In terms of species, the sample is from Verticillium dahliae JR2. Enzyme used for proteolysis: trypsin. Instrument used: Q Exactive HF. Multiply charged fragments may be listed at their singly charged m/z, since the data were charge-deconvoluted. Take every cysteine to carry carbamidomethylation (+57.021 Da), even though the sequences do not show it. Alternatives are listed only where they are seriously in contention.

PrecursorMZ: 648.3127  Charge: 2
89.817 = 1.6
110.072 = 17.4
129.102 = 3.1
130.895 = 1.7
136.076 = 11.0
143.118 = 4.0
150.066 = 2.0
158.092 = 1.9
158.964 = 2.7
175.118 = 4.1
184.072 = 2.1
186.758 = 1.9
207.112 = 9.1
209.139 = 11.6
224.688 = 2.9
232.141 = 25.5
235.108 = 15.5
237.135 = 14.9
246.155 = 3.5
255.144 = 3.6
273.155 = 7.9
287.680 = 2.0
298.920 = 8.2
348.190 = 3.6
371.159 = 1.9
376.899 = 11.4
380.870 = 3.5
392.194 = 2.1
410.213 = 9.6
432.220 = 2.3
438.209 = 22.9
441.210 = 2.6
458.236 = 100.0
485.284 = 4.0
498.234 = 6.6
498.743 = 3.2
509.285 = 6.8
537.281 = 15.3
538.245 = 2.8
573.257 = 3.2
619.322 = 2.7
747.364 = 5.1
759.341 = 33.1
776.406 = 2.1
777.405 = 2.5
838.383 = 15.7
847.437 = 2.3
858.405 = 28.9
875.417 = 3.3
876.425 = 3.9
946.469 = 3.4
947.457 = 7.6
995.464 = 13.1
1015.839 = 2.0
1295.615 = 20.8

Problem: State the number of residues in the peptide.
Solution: It has 12 residues.

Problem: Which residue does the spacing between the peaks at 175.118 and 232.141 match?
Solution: Taking the difference yields 57.023, in agreement with glycine (G), residue mass 57.021.

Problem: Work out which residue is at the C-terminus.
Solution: Arginine (R).

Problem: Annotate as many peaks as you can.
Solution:
mz,ion
458.236,y4
759.341,y6
858.405,y7
232.141,y2
438.209,b5
1295.615,p
110.072,H immonium
838.383,b8
537.281,b6
237.135,VH internal
995.464,y8
209.139,VH-CO internal
410.213,a5
509.285,a6
498.234,y8++
175.118,y1
573.257,y5
441.210,y4-NH3
184.072,b3-H2O
158.092,y1-NH3

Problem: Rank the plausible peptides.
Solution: GSGVHVWDPEGR
Match probability: 99%
Other contenders: none

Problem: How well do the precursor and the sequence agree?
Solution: Against the calculated m/z of 648.3100, the error is +4.2 ppm.

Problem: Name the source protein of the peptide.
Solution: Ornithine aminotransferase (BJF96_g1823, A0A2J8F4Y4), residues 49 to 60.

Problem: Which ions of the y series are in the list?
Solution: y1, y2, y4, y5, y6, y7 and y8.

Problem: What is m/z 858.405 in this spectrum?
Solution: Peak at m/z 858.405, assigned y7: the last 7 residues (VWDPEGR), charge 1+.